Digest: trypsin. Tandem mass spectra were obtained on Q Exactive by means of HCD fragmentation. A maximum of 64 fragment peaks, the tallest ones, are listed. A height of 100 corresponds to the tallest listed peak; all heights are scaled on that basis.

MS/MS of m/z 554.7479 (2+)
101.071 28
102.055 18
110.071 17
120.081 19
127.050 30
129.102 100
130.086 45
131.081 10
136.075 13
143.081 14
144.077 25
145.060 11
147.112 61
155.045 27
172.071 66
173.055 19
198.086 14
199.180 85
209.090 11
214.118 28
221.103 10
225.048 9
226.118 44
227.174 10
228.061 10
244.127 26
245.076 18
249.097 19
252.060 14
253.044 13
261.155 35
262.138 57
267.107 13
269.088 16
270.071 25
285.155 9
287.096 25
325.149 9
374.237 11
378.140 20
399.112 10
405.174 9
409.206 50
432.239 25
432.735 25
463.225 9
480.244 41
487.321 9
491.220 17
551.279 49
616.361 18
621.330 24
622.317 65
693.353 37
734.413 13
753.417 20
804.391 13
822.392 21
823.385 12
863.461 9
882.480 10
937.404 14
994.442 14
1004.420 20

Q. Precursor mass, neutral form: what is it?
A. It comes to 1107.481 Da, via (m/z − 1.00728) × 2.

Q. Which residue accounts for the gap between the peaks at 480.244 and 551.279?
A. Here the gap is 71.035, a match for alanine (A) with its residue mass of 71.037.

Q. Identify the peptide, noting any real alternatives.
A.
1) NGDEAAAAFDK | very high, 99%

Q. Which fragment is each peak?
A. 147.112 is y1 | 262.138 is y2 | 409.206 is y3 | 480.244 is y4 | 551.279 is y5 | 622.317 is y6 | 693.353 is y7 | 822.392 is y8 | 994.442 is y10 | 172.071 is b2 | 287.096 is b3 | 129.102 is y1-H2O | 130.086 is y1-NH3 | 244.127 is y2-H2O | 804.391 is y8-H2O | 155.045 is b2-NH3 | 269.088 is b3-H2O | 270.071 is b3-NH3 | 399.112 is b4-NH3 | 144.077 is a2 | 143.081 is int. AA | 145.060 is int. GD-CO | 173.055 is int. GD | 214.118 is int. AAA | 245.076 is int. DE | 285.155 is int. AAAA | 405.174 is int. AAFD | 102.055 is immonium E | 120.081 is immonium F

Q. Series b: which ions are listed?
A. b2 and b3.

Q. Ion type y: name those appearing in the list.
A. y1, y2, y3, y4, y5, y6, y7, y8 and y10.

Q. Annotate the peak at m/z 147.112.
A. Identity of m/z 147.112: y1 - the last residue (K), charge 1+.

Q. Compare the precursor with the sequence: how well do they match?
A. The m/z should be 554.7489 in theory, so the error is -1.8 ppm.